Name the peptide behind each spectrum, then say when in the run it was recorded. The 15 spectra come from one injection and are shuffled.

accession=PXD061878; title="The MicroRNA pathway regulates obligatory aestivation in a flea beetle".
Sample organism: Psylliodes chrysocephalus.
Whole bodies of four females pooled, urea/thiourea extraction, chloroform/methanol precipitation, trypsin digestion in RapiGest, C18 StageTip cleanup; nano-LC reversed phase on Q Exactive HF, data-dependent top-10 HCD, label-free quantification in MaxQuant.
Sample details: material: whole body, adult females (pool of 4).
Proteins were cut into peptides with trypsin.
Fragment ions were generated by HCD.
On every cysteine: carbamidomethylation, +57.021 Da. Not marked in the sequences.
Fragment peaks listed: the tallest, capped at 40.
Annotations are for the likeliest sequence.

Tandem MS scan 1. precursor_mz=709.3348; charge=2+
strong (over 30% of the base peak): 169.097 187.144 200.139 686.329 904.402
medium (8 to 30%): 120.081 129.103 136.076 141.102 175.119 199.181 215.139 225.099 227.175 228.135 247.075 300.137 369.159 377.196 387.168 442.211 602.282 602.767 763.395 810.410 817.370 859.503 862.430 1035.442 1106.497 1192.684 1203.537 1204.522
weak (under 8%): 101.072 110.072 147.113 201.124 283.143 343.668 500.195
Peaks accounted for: 686.329 -> y6 | 169.097 -> internal PA | 904.402 -> y8 | 187.144 -> a2 | 1035.442 -> y9 | 141.102 -> internal PA-CO | 387.168 -> internal PAMS | 1203.537 -> y11 | 817.370 -> y7 | 300.137 -> internal PAM | 377.196 -> y3 | 175.119 -> y1 | 215.139 -> b2 | 343.668 -> y6++
Shortlist:
- TLPAMSMPPDAMR (0.99)
Recorded at 46.8 min

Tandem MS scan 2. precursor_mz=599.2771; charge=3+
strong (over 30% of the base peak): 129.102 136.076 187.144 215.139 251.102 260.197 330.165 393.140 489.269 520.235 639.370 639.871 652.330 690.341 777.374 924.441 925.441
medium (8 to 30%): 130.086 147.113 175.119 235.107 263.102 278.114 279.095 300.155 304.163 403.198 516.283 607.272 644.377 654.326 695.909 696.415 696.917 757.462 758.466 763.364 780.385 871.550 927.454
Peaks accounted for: 187.144 -> a2 | 136.076 -> imm. Y | 652.330 -> y5 | 129.102 -> y1-H2O | 393.140 -> internal DYN | 260.197 -> y2 | 330.165 -> b3 | 251.102 -> internal DY-CO | 215.139 -> b2 | 489.269 -> y4 | 147.113 -> y1 | 763.364 -> y6-NH3 | 927.454 -> y7 | 780.385 -> y6 | 235.107 -> internal FD-CO | 607.272 -> b5 | 263.102 -> internal FD | 130.086 -> y1-NH3 | 278.114 -> internal YN | 279.095 -> internal DY
Shortlist:
- TLDYNFDFQYNDIK (0.99)
Recorded at 62.0 min

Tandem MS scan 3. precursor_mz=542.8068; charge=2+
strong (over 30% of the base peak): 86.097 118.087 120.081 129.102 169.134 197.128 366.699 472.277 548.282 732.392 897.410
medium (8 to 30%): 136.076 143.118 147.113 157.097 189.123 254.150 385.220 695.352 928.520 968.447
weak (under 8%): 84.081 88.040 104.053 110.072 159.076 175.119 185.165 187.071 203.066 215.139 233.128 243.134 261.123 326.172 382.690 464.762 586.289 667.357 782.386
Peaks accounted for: 732.392 -> y6 | 129.102 -> a2 | 472.277 -> y4 | 366.699 -> y6++ | 136.076 -> imm. Y | 254.150 -> b3 | 157.097 -> b2 | 147.113 -> y1 | 928.520 -> y8 | 464.762 -> y8++ | 326.172 -> internal PVE | 586.289 -> internal PYPVE | 84.081 -> imm. K-NH3
Shortlist:
- GVPVPYPVEK (0.99)
Recorded at 34.1 min

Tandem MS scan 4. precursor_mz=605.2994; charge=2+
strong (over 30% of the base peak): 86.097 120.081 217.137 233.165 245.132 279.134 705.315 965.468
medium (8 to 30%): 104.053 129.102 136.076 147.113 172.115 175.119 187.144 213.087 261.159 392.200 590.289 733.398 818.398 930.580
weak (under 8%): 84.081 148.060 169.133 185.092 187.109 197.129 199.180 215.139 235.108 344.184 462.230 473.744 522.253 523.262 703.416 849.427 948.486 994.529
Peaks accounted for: 217.137 -> a2 | 965.468 -> y8 | 245.132 -> b2 | 86.097 -> imm. L/I | 120.081 -> imm. F | 705.315 -> y6 | 233.165 -> internal IF-CO | 818.398 -> y7 | 590.289 -> y5 | 175.119 -> y1 | 392.200 -> b3 | 261.159 -> internal IF | 104.053 -> imm. M | 462.230 -> y4
Shortlist:
- MIFIDQATDR (0.99)
Recorded at 42.9 min

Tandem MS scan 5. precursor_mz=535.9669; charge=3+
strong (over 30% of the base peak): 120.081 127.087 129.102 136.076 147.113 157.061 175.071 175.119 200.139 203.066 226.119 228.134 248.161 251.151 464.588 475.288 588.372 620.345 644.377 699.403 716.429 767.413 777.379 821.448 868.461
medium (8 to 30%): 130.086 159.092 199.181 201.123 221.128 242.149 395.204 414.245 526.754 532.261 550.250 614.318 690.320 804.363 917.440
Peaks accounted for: 136.076 -> imm. Y | 200.139 -> a2 | 129.102 -> y1-H2O | 147.113 -> y1 | 588.372 -> y5 | 248.161 -> y2 | 777.379 -> b6 | 716.429 -> y6 | 699.403 -> y6-NH3 | 228.134 -> b2 | 475.288 -> y4 | 130.086 -> y1-NH3 | 614.318 -> b5 | 550.250 -> internal KEEY
Shortlist:
- NIKEEYLQLNITK (0.99)
Recorded at 37.5 min

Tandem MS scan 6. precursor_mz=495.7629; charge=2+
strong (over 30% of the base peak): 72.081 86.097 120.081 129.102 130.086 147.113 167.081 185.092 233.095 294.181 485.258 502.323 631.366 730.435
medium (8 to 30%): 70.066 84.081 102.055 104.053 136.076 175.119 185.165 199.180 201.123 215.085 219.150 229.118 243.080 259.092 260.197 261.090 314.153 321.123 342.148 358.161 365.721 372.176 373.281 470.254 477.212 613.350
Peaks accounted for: 72.081 -> imm. V | 147.113 -> y1 | 631.366 -> y5 | 730.435 -> y6 | 86.097 -> imm. L/I | 233.095 -> a2 | 129.102 -> y1-H2O | 130.086 -> y1-NH3 | 485.258 -> internal EELL | 502.323 -> y4 | 260.197 -> y2 | 84.081 -> imm. K-NH3 | 229.118 -> internal VE | 102.055 -> a1 | 373.281 -> y3 | 358.161 -> internal VEE | 613.350 -> y5-H2O | 372.176 -> internal EEL | 243.080 -> b2-H2O | 259.092 -> internal EE | 261.090 -> b2 | 201.123 -> internal VE-CO | 342.148 -> b3-H2O | 104.053 -> imm. M | 365.721 -> y6++
Shortlist:
- EMVEELLK (0.99)
Recorded at 41.4 min

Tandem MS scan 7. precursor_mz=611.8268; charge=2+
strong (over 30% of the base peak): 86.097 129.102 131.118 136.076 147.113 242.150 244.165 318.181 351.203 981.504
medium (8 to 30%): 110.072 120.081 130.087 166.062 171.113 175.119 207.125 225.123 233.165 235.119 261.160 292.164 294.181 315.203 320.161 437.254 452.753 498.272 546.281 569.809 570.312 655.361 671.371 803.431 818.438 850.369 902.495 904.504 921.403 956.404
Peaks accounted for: 86.097 -> imm. L/I | 242.150 -> b2 | 129.102 -> y1-H2O | 981.504 -> y8 | 147.113 -> y1 | 136.076 -> imm. Y | 244.165 -> y2 | 120.081 -> imm. F | 225.123 -> b2-NH3 | 818.438 -> y7 | 315.203 -> y3 | 130.087 -> y1-NH3 | 546.281 -> y9-H2O++ | 671.371 -> y6 | 171.113 -> internal VA
Shortlist:
- LQYFQEVAPK (0.99)
Recorded at 35.6 min

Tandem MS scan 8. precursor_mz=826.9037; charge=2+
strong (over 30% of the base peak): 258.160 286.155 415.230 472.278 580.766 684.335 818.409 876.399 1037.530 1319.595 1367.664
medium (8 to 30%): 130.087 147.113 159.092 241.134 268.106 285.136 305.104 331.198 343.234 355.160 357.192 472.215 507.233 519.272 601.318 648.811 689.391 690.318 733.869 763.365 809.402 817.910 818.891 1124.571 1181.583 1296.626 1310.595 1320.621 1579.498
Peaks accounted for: 258.160 -> a2 | 684.335 -> y14++ | 1367.664 -> y14 | 286.155 -> b2 | 1037.530 -> y10 | 343.234 -> y3 | 1181.583 -> y12 | 809.402 -> y8-NH3 | 519.272 -> y10++ | 147.113 -> y1 | 733.869 -> y15++ | 130.087 -> y1-NH3 | 817.910 -> parent-H2O++ | 1310.595 -> b13 | 472.215 -> b4 | 1296.626 -> y13 | 357.192 -> b3 | 1124.571 -> y11 | 159.092 -> imm. W | 648.811 -> y13++ | 689.391 -> y7
Shortlist:
- WVADGSPNHSTGTPVK (0.99)
Recorded at 18.6 min

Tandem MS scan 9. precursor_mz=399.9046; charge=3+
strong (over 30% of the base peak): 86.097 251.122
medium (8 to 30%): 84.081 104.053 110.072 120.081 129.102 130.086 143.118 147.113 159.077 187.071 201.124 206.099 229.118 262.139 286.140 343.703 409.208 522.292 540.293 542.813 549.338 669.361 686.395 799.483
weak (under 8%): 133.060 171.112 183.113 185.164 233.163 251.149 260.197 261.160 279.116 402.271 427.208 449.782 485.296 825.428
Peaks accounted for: 86.097 -> imm. L/I | 147.113 -> y1 | 669.361 -> y6-NH3 | 187.071 -> internal DA | 120.081 -> imm. F | 129.102 -> y1-H2O | 686.395 -> y6 | 343.703 -> y6++ | 286.140 -> internal DAV | 130.086 -> y1-NH3 | 84.081 -> imm. K-NH3 | 799.483 -> y7 | 549.338 -> y5 | 110.072 -> imm. H | 143.118 -> internal AV-CO | 201.124 -> a2 | 159.077 -> internal DA-CO | 229.118 -> b2 | 542.813 -> y10++ | 402.271 -> y4 | 260.197 -> y2 | 427.208 -> internal HFAA | 449.782 -> y8++ | 485.296 -> y9++ | 171.112 -> internal AV | 251.149 -> internal IH
Shortlist:
- IDAVIHFAALK (0.99)
Recorded at 43.3 min

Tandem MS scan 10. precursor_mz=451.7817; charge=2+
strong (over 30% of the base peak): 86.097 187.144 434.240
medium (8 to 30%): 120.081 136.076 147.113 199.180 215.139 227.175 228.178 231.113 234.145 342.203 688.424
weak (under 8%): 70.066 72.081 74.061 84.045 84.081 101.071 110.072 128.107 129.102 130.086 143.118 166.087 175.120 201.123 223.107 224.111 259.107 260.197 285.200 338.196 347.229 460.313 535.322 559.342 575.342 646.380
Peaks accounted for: 187.144 -> a2 | 86.097 -> imm. L/I | 688.424 -> y6 | 215.139 -> b2 | 199.180 -> internal LL-CO | 147.113 -> y1 | 234.145 -> y2 | 227.175 -> internal LL | 342.203 -> internal LLD | 129.102 -> y1-H2O | 575.342 -> y5 | 201.123 -> internal IS | 130.086 -> y1-NH3 | 74.061 -> a1 | 460.313 -> y4 | 84.081 -> imm. K-NH3 | 347.229 -> y3
Shortlist:
- TLLDLISK (0.99)
Recorded at 57.7 min

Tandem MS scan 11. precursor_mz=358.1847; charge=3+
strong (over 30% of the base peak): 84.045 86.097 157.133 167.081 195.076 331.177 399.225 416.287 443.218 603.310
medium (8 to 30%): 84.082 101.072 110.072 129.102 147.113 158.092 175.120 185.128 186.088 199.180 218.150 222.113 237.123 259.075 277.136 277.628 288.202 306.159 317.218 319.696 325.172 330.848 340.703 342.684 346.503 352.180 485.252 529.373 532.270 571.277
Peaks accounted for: 86.097 -> imm. L/I | 443.218 -> y3 | 84.045 -> imm. Q-NH3 | 399.225 -> y6++ | 342.684 -> y5++ | 158.092 -> y1-NH3 | 306.159 -> y2 | 571.277 -> y4 | 352.180 -> parent-H2O+++ | 101.072 -> a1 | 175.120 -> y1 | 110.072 -> imm. H | 277.628 -> y4-NH3++ | 259.075 -> b2-NH3 | 222.113 -> y3++
Shortlist:
- QM[+15.9949]LLQHMR (0.99)
Recorded at 18.2 min

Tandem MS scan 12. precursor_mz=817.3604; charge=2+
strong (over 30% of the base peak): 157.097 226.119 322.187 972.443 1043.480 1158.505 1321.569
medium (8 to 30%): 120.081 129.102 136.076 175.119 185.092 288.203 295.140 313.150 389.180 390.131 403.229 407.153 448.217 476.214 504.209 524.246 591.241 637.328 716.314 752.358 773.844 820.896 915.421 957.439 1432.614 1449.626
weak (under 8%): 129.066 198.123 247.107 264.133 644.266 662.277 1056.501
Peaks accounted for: 322.187 -> y2 | 1321.569 -> y11 | 1158.505 -> y10 | 972.443 -> y8 | 1043.480 -> y9 | 157.097 -> a2 | 226.119 -> internal PQ | 313.150 -> b3 | 637.328 -> y5 | 752.358 -> y6 | 185.092 -> b2 | 1449.626 -> y12 | 773.844 -> y13++ | 591.241 -> b5 | 524.246 -> y4 | 915.421 -> y7 | 476.214 -> b4 | 716.314 -> y12-H2O++ | 295.140 -> b3-H2O | 175.119 -> y1 | 504.209 -> internal PQYD | 448.217 -> a4 | 136.076 -> imm. Y | 120.081 -> imm. F | 407.153 -> internal QYD | 389.180 -> internal PQY | 662.277 -> b6 | 198.123 -> internal PQ-CO | 644.266 -> b6-H2O | 129.066 -> internal AG
Shortlist:
- SPQYDAGYDISDFR (0.99)
Recorded at 46.1 min

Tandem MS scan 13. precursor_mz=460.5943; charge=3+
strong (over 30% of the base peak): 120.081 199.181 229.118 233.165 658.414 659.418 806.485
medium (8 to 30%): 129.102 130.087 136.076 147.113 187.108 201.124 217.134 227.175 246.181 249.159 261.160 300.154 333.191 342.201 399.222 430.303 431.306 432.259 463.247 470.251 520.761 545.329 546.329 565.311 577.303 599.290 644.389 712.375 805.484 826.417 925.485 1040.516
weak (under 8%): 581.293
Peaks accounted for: 199.181 -> a2 | 227.175 -> b2 | 1040.516 -> y8 | 147.113 -> y1 | 826.417 -> y6 | 333.191 -> y2 | 129.102 -> y1-H2O | 300.154 -> y4++ | 470.251 -> y3 | 577.303 -> y9++ | 520.761 -> y8++ | 599.290 -> y4 | 130.087 -> y1-NH3 | 712.375 -> y5 | 925.485 -> y7 | 463.247 -> y7++ | 342.201 -> internal LID
Shortlist:
- LLIDVNLEHWK (0.99)
Recorded at 54.8 min

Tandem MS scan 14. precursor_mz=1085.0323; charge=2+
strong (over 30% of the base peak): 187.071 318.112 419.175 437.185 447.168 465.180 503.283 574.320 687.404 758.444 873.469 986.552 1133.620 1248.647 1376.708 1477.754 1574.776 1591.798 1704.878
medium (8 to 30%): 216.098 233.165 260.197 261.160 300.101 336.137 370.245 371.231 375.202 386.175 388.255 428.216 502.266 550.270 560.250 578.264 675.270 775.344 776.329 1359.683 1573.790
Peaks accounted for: 574.320 -> y5 | 1591.798 -> y14 | 318.112 -> b3 | 1248.647 -> y11 | 1477.754 -> y13 | 873.469 -> y8 | 758.444 -> y7 | 447.168 -> b4-H2O | 986.552 -> y9 | 1133.620 -> y10 | 1376.708 -> y12 | 503.283 -> y4 | 687.404 -> y6 | 465.180 -> b4 | 1574.776 -> y14-NH3 | 187.071 -> b2 | 437.185 -> a4 | 1704.878 -> y15 | 1359.683 -> y12-NH3 | 300.101 -> b3-H2O | 388.255 -> y3 | 550.270 -> a5 | 560.250 -> b5-H2O | 578.264 -> b5 | 260.197 -> y2 | 775.344 -> b7-H2O | 336.137 -> internal GMF | 261.160 -> internal FL | 233.165 -> internal FL-CO | 776.329 -> b7-NH3 | 1573.790 -> y14-H2O | 375.202 -> internal FLN | 371.231 -> y3-NH3 | 370.245 -> y3-H2O | 428.216 -> internal IADQ | 216.098 -> internal NT
Shortlist:
- EGMFLNTQDFLDAIADQLK (0.99)
Recorded at 90.8 min

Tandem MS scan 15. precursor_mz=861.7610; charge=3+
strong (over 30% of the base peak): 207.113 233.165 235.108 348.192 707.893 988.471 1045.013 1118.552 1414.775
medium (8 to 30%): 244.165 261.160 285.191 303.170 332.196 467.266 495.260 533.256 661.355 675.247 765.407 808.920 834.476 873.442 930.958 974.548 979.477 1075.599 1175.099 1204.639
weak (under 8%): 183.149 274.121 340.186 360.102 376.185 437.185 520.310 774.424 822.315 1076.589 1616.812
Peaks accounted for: 235.108 -> b2 | 988.471 -> y17++ | 1045.013 -> y18++ | 348.192 -> b3 | 707.893 -> y12++ | 1414.775 -> y12 | 1118.552 -> y19++ | 207.113 -> a2 | 233.165 -> internal LF-CO | 261.160 -> internal LF | 930.958 -> y16++ | 1075.599 -> y9 | 495.260 -> b4 | 808.920 -> y14++ | 873.442 -> y15++ | 467.266 -> a4 | 661.355 -> y5 | 1204.639 -> y10 | 765.407 -> y13++ | 974.548 -> y8 | 332.196 -> internal ALF | 1175.099 -> y20++ | 533.256 -> y4 | 340.186 -> internal PLE | 360.102 -> internal DDE | 376.185 -> internal FLD
Shortlist:
- YALFLDDESDPLETLSLKEQEK (0.99)
Recorded at 72.2 min